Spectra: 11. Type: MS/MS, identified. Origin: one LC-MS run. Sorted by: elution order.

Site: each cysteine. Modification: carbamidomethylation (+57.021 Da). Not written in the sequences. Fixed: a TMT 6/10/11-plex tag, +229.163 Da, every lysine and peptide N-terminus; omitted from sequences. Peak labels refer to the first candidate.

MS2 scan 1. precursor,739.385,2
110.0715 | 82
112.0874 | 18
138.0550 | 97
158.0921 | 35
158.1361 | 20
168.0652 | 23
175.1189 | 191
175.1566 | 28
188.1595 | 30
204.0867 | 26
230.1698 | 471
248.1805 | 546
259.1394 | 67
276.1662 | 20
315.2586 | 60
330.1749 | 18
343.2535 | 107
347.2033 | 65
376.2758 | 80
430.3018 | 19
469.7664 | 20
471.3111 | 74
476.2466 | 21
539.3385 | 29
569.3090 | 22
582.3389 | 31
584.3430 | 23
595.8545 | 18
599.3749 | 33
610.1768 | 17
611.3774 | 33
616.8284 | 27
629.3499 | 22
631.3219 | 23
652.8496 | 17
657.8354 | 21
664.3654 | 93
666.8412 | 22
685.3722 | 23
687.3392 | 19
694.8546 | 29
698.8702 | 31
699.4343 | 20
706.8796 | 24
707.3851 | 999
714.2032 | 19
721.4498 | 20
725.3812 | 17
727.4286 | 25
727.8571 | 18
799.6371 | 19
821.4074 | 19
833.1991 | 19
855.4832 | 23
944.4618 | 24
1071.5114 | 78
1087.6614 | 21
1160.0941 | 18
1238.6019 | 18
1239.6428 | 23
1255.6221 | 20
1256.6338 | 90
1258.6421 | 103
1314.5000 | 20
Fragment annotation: 175.12 is y(1) | 276.17 is y(2) | 347.20 is y(3) | 476.25 is y(4) | 343.25 is b(1) | 471.31 is b(2) | 599.37 is b(3) | 727.43 is b(4) | 855.48 is b(5) | 158.09 is y(1)-NH3 | 259.14 is y(2)-NH3 | 330.17 is y(3)-NH3 | 687.34 is y(6)-CH4SO | 1071.51 is y(9)-CH4SO | 582.34 is b(3)-NH3 | 315.26 is a(1) | 699.43 is a(4) | 707.39 is precursor-CH4SO(2+) | 112.09 is imm. R-NH3 | 230.17 is tag ion
Hits:
1. LQQQQM[Oxidation]EATR - confident, 99%

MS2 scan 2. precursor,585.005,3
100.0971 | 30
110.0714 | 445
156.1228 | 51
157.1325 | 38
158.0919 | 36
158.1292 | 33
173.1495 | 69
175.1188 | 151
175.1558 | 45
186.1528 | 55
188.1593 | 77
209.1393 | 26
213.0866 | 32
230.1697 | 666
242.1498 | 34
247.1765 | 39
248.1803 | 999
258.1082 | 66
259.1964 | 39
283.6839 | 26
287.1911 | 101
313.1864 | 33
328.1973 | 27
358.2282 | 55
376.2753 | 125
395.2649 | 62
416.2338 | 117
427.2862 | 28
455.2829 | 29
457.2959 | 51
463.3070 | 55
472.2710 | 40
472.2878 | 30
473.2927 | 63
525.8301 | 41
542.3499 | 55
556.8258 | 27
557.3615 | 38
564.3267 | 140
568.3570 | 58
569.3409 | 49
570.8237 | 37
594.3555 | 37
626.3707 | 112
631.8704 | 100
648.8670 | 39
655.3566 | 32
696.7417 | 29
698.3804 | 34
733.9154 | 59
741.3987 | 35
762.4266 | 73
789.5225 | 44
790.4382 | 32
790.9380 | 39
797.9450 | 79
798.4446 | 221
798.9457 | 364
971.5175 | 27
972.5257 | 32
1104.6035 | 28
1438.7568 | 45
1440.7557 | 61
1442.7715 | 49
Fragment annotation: 376.28 is y(1) | 463.31 is y(2) | 626.37 is y(3) | 741.40 is y(4) | 733.92 is y(9)(2+) | 287.19 is b(1) | 455.28 is b(3) | 655.36 is b(5) | 564.33 is b(7)(2+) | 259.20 is a(1) | 427.29 is a(3) | 230.17 is tag ion
Hits:
1. GPAAEKDYSK - probable, 90%

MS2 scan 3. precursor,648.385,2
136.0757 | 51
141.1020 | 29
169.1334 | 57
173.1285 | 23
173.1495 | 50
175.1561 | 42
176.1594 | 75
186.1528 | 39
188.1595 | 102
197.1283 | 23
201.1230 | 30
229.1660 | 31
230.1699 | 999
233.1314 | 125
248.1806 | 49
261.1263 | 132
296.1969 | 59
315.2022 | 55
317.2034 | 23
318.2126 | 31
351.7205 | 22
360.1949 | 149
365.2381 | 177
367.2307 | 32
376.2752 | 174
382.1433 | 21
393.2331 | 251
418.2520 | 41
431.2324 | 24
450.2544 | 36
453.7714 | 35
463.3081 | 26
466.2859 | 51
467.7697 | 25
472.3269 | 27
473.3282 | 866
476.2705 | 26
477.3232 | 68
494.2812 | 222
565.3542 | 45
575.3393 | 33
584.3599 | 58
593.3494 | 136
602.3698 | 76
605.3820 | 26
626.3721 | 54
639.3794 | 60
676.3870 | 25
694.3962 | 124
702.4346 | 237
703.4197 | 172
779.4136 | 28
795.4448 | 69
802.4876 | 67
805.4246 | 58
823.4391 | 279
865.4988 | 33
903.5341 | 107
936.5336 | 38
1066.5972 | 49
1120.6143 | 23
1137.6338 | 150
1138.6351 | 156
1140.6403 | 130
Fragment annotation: 376.28 is y(1) | 473.33 is y(2) | 602.37 is y(3) | 703.42 is y(4) | 802.49 is y(5) | 903.53 is y(6) | 393.23 is b(1) | 494.28 is b(2) | 593.35 is b(3) | 694.40 is b(4) | 823.44 is b(5) | 584.36 is y(3)-H2O | 476.27 is b(2)-H2O | 575.34 is b(3)-H2O | 676.39 is b(4)-H2O | 805.42 is b(5)-H2O | 365.24 is a(1) | 466.29 is a(2) | 565.35 is a(3) | 795.44 is a(5) | 639.38 is precursor-H2O(2+) | 173.13 is int. TV-CO | 201.12 is int. TV | 136.08 is imm. Y | 230.17 is tag ion
Hits:
1. YTVTEPK - confident, 99%

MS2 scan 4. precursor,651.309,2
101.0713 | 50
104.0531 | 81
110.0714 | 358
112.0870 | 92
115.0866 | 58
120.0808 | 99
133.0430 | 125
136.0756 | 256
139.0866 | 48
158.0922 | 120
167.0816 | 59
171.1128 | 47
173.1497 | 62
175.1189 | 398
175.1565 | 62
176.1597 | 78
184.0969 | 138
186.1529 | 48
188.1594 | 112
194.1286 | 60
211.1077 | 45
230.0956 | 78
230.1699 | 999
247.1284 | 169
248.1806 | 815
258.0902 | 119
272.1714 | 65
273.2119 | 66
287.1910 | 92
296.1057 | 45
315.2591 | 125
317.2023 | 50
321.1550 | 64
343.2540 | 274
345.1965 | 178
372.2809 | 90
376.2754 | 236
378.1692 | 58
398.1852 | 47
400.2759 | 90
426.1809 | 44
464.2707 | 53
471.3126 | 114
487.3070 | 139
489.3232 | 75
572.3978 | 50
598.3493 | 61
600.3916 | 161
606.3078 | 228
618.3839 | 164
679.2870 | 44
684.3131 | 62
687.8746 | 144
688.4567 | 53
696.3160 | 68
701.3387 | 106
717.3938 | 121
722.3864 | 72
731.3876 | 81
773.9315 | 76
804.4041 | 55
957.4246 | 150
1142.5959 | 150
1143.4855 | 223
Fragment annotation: 175.12 is y(1) | 696.32 is y(5) | 957.42 is y(7) | 345.20 is b(1) | 606.31 is b(3) | 804.40 is b(5) | 158.09 is y(1)-NH3 | 321.16 is y(2)-NH3 | 679.29 is y(5)-NH3 | 317.20 is a(1) | 464.27 is a(2) | 112.09 is imm. R-NH3 | 120.08 is imm. F | 133.04 is imm. C(cam) | 136.08 is imm. Y | 230.17 is tag ion
Hits:
1. DFNPTCYR - probable, 95%

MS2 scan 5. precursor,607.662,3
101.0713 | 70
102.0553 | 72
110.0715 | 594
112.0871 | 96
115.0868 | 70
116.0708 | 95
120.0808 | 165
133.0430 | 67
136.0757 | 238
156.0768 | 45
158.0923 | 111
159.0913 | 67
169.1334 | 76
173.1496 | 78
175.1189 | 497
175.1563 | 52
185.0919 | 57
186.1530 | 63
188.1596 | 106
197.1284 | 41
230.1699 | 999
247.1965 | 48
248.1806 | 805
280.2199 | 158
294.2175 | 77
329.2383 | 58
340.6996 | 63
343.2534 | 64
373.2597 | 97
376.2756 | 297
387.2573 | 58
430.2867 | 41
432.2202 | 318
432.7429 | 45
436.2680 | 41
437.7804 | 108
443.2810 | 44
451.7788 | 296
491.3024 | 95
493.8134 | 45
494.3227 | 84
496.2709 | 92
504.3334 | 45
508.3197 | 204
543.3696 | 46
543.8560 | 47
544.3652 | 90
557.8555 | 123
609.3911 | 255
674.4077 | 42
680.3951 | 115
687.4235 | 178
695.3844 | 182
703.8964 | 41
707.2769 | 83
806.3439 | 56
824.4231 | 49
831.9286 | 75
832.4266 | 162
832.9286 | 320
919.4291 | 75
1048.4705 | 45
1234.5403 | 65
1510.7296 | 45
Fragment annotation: 175.12 is y(1) | 432.22 is y(3) | 707.28 is y(5) | 806.34 is y(6) | 919.43 is y(7) | 1048.47 is y(8) | 1234.54 is y(9) | 294.22 is b(1)(2+) | 387.26 is b(2)(2+) | 451.78 is b(3)(2+) | 508.32 is b(4)(2+) | 557.86 is b(5)(2+) | 695.38 is b(7)(2+) | 158.09 is y(1)-NH3 | 101.07 is imm. Q | 102.06 is imm. E | 112.09 is imm. R-NH3 | 133.04 is imm. C(cam) | 159.09 is imm. W | 230.17 is tag ion
Hits:
1. KWELVCDQER - confident, 99%

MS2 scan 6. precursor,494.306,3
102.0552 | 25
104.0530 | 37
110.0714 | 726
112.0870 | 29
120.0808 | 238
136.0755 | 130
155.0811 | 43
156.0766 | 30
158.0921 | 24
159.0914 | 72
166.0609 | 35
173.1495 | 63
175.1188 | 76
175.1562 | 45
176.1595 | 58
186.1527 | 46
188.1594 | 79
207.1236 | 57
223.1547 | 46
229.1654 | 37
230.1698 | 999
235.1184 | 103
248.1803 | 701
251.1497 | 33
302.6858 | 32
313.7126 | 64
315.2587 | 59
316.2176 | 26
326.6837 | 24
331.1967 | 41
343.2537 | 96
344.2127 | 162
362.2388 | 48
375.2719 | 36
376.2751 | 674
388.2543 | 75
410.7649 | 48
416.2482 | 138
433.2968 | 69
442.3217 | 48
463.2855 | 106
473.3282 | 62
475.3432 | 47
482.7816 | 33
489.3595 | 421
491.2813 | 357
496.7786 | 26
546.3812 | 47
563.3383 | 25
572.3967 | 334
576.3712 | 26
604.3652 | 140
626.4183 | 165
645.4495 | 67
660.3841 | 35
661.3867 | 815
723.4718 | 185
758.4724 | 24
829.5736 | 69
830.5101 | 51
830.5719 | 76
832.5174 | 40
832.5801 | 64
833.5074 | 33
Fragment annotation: 376.28 is y(1) | 489.36 is y(2) | 626.42 is y(3) | 313.71 is y(3)(2+) | 723.47 is y(4) | 362.24 is y(4)(2+) | 410.76 is y(5)(2+) | 344.21 is b(1) | 491.28 is b(2) | 604.37 is b(3) | 661.39 is b(4) | 496.78 is b(7)(2+) | 316.22 is a(1) | 463.29 is a(2) | 576.37 is a(3) | 155.08 is int. GP | 207.12 is int. PH-CO | 223.15 is int. HI-CO | 235.12 is int. PH | 251.15 is int. HI | 110.07 is imm. H | 120.08 is imm. F | 230.17 is tag ion
Hits:
1. NFLGPPHIK - confident, 99%

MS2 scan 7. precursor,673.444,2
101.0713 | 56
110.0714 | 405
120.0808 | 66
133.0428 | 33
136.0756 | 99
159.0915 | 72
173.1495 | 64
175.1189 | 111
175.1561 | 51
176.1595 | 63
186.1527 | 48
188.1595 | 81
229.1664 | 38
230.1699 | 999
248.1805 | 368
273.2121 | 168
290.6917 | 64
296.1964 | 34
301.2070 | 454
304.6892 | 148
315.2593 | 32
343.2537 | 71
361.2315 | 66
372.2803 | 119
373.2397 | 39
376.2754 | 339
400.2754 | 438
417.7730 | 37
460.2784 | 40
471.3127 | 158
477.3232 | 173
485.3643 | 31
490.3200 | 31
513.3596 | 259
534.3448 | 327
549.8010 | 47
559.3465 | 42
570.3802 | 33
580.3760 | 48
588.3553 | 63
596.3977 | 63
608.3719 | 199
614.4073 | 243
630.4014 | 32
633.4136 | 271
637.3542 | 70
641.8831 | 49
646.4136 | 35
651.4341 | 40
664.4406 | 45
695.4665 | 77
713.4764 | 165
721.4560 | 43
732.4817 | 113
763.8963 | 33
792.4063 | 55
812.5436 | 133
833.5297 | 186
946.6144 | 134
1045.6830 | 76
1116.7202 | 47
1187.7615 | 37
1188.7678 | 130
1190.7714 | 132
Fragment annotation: 376.28 is y(1) | 477.32 is y(2) | 534.34 is y(3) | 633.41 is y(4) | 732.48 is y(5) | 833.53 is y(6) | 946.61 is y(7) | 1045.68 is y(8) | 301.21 is b(1) | 400.28 is b(2) | 513.36 is b(3) | 614.41 is b(4) | 713.48 is b(5) | 812.54 is b(6) | 596.40 is b(4)-H2O | 695.47 is b(5)-H2O | 273.21 is a(1) | 372.28 is a(2) | 485.36 is a(3) | 664.44 is precursor-H2O(2+) | 230.17 is tag ion
Hits:
1. AVLTVVGTK - confident, 99%

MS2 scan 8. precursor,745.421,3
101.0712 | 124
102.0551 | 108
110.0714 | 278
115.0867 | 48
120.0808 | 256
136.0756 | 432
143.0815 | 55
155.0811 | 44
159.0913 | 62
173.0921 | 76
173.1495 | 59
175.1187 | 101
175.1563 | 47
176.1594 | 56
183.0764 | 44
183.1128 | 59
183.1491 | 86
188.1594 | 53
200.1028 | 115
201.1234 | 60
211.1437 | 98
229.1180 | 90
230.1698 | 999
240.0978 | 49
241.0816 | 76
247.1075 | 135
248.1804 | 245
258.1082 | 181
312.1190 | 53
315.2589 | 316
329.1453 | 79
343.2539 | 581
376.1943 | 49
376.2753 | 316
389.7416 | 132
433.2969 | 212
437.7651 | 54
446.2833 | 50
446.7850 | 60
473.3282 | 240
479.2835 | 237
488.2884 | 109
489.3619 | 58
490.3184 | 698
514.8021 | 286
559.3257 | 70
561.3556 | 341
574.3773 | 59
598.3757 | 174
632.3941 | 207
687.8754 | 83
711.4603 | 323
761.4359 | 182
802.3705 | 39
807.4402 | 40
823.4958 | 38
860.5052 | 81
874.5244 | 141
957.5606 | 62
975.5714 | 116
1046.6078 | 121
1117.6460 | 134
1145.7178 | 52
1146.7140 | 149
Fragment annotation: 376.28 is y(1) | 433.30 is y(2) | 490.32 is y(3) | 561.36 is y(4) | 632.39 is y(5) | 761.44 is y(6) | 860.51 is y(7) | 343.25 is b(1) | 598.38 is b(4) | 711.46 is b(5) | 874.52 is b(6) | 975.57 is b(7) | 1046.61 is b(8) | 1117.65 is b(9) | 957.56 is b(7)-H2O | 315.26 is a(1) | 115.09 is int. AA-CO | 143.08 is int. AA | 155.08 is int. PG | 173.09 is int. TA | 200.10 is int. AQ | 201.12 is int. EV-CO | 229.12 is int. EV | 240.10 is int. QE-H2O | 258.11 is int. QE | 329.15 is int. AQE | 101.07 is imm. Q | 102.06 is imm. E | 136.08 is imm. Y | 230.17 is tag ion
Hits:
1. LPGTIYTAAQEVEAAGGK - confident, 99%

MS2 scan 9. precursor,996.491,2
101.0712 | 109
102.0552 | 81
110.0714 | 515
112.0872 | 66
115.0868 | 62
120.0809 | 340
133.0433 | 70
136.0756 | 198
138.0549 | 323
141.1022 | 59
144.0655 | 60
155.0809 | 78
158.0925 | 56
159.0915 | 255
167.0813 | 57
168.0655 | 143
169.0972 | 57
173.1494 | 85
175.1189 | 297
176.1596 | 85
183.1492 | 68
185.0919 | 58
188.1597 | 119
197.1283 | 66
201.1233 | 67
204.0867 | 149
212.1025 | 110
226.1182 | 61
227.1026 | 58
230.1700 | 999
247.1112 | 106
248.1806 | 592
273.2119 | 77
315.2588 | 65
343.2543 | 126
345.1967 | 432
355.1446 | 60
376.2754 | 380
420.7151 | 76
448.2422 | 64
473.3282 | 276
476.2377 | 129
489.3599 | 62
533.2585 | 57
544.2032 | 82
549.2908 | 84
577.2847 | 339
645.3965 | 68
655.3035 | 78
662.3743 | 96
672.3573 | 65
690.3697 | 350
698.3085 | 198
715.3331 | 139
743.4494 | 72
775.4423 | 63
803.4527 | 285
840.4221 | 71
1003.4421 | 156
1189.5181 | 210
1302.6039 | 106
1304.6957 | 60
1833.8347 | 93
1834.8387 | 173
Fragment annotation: 175.12 is y(1) | 715.33 is y(5) | 1003.44 is y(9) | 1189.52 is y(10) | 1302.60 is y(11) | 345.20 is b(1) | 476.24 is b(2) | 577.28 is b(3) | 690.37 is b(4) | 803.45 is b(5) | 158.09 is y(1)-NH3 | 698.31 is y(5)-NH3 | 672.36 is b(4)-H2O | 448.24 is a(2) | 549.29 is a(3) | 662.37 is a(4) | 355.14 is int. PPC | 112.09 is imm. R-NH3 | 133.04 is imm. C(cam) | 159.09 is imm. W | 230.17 is tag ion
Hits:
1. DMTLLWGSGSPPCWR - confident, 99%

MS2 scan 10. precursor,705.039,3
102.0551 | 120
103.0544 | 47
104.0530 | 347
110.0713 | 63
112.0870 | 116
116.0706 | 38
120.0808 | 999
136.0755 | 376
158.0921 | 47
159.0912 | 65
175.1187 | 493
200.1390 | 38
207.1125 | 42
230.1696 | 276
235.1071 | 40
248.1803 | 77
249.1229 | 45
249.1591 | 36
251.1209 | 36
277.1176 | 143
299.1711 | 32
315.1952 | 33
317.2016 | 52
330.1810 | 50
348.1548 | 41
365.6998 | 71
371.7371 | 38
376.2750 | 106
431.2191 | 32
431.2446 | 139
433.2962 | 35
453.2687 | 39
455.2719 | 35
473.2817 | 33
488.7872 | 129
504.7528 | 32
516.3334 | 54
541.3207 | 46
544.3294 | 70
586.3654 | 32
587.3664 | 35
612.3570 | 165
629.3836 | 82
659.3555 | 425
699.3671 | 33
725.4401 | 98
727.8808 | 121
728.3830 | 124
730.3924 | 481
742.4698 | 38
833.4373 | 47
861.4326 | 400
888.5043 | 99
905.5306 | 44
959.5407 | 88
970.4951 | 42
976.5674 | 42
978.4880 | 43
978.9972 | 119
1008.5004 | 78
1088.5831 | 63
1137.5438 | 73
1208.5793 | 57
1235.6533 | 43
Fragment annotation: 175.12 is y(1) | 629.38 is y(5) | 315.20 is y(5)(2+) | 742.47 is y(6) | 371.74 is y(6)(2+) | 905.53 is y(7) | 453.27 is y(7)(2+) | 976.57 is y(8) | 488.79 is y(8)(2+) | 727.88 is y(12)(2+) | 317.20 is b(1) | 431.24 is b(2) | 544.33 is b(3) | 659.36 is b(4) | 730.39 is b(5) | 861.43 is b(6) | 1008.50 is b(7) | 1137.54 is b(8) | 1208.58 is b(9) | 158.09 is y(1)-NH3 | 541.32 is y(4)-NH3 | 612.36 is y(5)-NH3 | 725.44 is y(6)-NH3 | 888.50 is y(7)-NH3 | 959.54 is y(8)-NH3 | 1088.58 is y(9)-NH3 | 1235.65 is y(10)-NH3 | 516.33 is a(3) | 833.44 is a(6) | 699.37 is precursor-NH3(3+) | 207.11 is int. AY-CO | 235.11 is int. AY | 249.12 is int. FE-CO | 277.12 is int. FE | 299.17 is int. IAN | 348.15 is int. FEA | 455.27 is int. ANLR | 102.06 is imm. E | 104.05 is imm. M | 112.09 is imm. R-NH3 | 120.08 is imm. F | 136.08 is imm. Y | 230.17 is tag ion | 728.38 is y(12)(2+) iso1
Hits:
1. SNIDAMFEAYIANLRR - confident, 99%

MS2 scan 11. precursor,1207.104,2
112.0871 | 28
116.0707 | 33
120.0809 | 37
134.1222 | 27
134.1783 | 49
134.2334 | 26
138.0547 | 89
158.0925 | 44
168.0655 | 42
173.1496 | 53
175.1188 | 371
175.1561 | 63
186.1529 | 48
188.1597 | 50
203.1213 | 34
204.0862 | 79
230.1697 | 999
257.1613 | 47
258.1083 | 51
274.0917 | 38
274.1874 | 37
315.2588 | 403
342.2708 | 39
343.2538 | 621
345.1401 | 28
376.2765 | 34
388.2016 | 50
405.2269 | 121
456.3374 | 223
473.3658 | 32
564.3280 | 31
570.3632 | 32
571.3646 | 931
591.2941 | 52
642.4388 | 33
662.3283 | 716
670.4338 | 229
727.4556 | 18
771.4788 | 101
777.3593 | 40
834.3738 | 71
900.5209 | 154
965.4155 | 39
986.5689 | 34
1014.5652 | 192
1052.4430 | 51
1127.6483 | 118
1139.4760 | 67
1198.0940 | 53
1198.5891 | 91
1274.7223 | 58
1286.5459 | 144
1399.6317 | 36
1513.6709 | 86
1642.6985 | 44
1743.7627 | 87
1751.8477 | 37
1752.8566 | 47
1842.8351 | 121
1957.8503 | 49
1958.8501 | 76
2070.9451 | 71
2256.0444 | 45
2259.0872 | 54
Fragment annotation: 175.12 is y(1) | 274.19 is y(2) | 405.23 is y(3) | 591.29 is y(5) | 662.33 is y(6) | 777.36 is y(7) | 834.37 is y(8) | 965.42 is y(9) | 1052.44 is y(10) | 1139.48 is y(11) | 1286.55 is y(12) | 1399.63 is y(13) | 1513.67 is y(14) | 1743.76 is y(16) | 1842.84 is y(17) | 1957.85 is y(18) | 2070.95 is y(19) | 343.25 is b(1) | 456.34 is b(2) | 571.36 is b(3) | 670.43 is b(4) | 771.48 is b(5) | 900.52 is b(6) | 1014.57 is b(7) | 1127.65 is b(8) | 1274.72 is b(9) | 158.09 is y(1)-NH3 | 257.16 is y(2)-NH3 | 388.20 is y(3)-NH3 | 315.26 is a(1) | 642.44 is a(4) | 986.57 is a(7) | 1198.09 is precursor-H2O(2+) | 1198.59 is precursor-NH3(2+) | 258.11 is int. AGE | 345.14 is int. TEN | 112.09 is imm. R-NH3 | 120.08 is imm. F | 230.17 is tag ion | 1958.85 is y(18) iso1
Hits:
1. ILDVTENIFSSMGDAGEMVR - confident, 99%

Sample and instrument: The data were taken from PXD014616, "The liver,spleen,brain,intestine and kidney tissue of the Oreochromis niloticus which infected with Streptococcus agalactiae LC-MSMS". Sample organism: Oreochromis niloticus niloticus. Sample conditions: fraction: 10. The digesting enzyme was trypsin. The instrument in this experiment was Q Exactive; ions were fragmented by HCD.